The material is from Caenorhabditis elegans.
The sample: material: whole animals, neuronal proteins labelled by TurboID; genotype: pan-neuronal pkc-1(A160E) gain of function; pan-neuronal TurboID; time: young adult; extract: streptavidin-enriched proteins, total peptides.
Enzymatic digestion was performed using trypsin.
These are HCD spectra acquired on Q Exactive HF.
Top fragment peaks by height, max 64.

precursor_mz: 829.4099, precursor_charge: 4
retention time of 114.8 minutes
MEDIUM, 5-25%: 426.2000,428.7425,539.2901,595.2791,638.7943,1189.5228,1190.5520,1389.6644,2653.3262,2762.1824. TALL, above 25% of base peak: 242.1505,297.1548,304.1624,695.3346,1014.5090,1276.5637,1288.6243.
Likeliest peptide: LQIFASHYAGEAPAQELVLSGADVDANKDER (uncertain)
Marked peaks:
b2: 242.15
int(PAQ): 297.15
y2: 304.16
y12^3+: 426.20
y11^2+: 595.28
y12^2+: 638.79
y13^2+: 695.33
b9-NH3: 1014.51
y12: 1276.56
b12: 1288.62
y13: 1389.66